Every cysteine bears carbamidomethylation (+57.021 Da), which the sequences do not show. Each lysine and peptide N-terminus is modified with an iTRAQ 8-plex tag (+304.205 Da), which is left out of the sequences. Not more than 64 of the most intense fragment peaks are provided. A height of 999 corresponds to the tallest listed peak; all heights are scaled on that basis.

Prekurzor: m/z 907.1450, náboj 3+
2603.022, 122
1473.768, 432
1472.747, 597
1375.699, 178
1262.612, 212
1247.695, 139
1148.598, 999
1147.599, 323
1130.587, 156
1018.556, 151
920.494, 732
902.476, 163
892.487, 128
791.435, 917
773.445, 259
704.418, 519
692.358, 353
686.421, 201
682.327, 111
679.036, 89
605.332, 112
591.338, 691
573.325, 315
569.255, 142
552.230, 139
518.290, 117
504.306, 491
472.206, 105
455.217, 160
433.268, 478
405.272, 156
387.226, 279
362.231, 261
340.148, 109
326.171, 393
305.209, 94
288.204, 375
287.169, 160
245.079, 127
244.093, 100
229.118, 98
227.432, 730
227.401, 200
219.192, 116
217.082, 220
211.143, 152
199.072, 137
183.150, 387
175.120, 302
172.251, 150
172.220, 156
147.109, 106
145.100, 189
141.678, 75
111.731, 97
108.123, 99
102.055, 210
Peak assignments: {"y1 +R": 175.12, "y2 +I": 288.20, "y4 +TE": 518.29, "y5 +S": 605.33, "y6 +S": 692.36, "y7 +V": 791.44, "y9 +NI": 1018.56, "y10 +E": 1147.60, "y11 +D": 1262.61, "y12 +L": 1375.70, "y13 +P": 1472.75, "b1 +G": 362.23, "b2 +A": 433.27, "b3 +A": 504.31, "b4 +S": 591.34, "b5 +L": 704.42, "b7 +SE": 920.49, "b9 +ID": 1148.60, "b10 +V": 1247.70, "b4-H2O": 573.33, "b5-H2O": 686.42, "b6-H2O": 773.45, "b7-H2O": 902.48, "b9-H2O": 1130.59, "a2": 405.27, "PL-CO internal": 183.15, "SE-H2O internal": 199.07, "PL internal": 211.14, "SE internal": 217.08, "ID internal": 229.12, "EN internal": 244.09, "PLD internal": 326.17, "PLDEN internal": 569.26, "imm. E": 102.06, "intact tag": 305.21}
Possible identities:
#1 GAASLSEIDVPLDENIVSSTEIR [99%]
Modifications: only the fixed ones
Molecular formula: C109[13C]7H195N30[15N]O43
Precursor error: -3.6 ppm
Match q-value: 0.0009

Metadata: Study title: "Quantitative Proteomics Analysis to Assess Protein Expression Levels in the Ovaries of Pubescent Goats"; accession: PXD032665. Sample: Capra hircus. Sample details: strain: Anhui white goat; material: ovary; itraq mix: prepubertal and pubertal ovaries. The digestion used trypsin. Run on Q Exactive HF.